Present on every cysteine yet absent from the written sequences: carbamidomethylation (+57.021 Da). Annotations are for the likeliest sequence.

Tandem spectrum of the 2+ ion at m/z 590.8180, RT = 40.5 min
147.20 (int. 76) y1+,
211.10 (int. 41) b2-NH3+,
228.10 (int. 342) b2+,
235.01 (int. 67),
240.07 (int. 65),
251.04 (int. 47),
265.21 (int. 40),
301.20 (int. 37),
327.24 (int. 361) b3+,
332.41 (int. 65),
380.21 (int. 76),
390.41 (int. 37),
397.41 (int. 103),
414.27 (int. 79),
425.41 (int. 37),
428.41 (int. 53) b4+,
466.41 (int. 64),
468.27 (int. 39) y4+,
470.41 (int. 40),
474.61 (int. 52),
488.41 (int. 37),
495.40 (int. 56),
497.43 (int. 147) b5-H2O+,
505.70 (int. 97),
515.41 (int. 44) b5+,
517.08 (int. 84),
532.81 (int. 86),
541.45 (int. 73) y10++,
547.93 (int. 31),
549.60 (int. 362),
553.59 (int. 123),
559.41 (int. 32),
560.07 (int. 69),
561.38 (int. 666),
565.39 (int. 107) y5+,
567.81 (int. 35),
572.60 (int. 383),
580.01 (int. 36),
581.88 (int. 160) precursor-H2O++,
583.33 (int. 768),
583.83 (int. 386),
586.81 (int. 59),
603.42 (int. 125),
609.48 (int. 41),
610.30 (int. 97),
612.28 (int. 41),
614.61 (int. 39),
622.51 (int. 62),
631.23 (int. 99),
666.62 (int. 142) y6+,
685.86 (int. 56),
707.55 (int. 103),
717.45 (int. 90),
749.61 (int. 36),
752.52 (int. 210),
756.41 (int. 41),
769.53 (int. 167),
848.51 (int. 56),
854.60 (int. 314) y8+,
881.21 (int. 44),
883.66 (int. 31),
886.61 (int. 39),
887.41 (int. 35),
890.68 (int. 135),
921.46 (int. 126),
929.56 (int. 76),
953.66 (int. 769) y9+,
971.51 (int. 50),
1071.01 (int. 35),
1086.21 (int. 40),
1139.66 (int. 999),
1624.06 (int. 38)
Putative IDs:
1) VQVTSTPTYGK (prob. 0.99)
Modified residues: none
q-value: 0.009
Taxon: Desulfonema limicola
Observed mass: 1179.621 Da
Stretches of unproven order: T8-G10

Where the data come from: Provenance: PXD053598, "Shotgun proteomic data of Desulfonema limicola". The biological source of the sample is Desulfonema limicola str. Jadebusen. Peptides were produced with trypsin as the protease. The experiment used Bruker Daltonics amaZon series as its mass spectrometer. Fragment tolerance: 0.5 m/z.